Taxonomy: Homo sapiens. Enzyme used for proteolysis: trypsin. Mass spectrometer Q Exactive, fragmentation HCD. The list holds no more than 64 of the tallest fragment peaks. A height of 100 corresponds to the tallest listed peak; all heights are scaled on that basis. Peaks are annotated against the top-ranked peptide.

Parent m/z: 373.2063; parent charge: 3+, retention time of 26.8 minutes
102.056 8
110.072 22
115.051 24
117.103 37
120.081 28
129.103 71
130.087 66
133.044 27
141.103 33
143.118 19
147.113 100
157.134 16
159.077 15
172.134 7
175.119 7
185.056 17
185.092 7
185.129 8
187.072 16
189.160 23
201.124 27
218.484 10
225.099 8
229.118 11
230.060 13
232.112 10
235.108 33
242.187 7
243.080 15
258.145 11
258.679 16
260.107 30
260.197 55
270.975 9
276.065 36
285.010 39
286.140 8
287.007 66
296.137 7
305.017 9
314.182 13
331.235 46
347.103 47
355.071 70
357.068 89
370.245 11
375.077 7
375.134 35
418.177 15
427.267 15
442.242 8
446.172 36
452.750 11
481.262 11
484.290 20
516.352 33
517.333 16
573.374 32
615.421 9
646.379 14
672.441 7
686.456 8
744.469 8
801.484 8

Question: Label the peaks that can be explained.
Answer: {"y1 +K": 147.113, "y2 +L": 260.197, "y3 +A": 331.235, "y4 +K[+114.0429]": 573.374, "y5 +V": 672.441, "b2 +VC[+57.0215]": 260.107, "b3 +D": 375.134, "b4 +A": 446.172, "y1-H2O": 129.103, "y1-NH3": 130.087, "y2-H2O": 242.187, "a2": 232.112, "a4": 418.177, "int DAV": 286.140, "int C[+57.0215]DA": 347.103, "int K[+114.0429]AL": 427.267, "int AVK[+114.0429]A": 484.290, "immonium C(cam)": 133.044}

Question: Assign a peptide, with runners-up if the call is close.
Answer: VC[+57.0215]DAVK[+114.0429]ALK
ID confidence: secure, 99%
Lower-ranked matches: -

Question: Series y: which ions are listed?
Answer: y1, y2, y3, y4 and y5.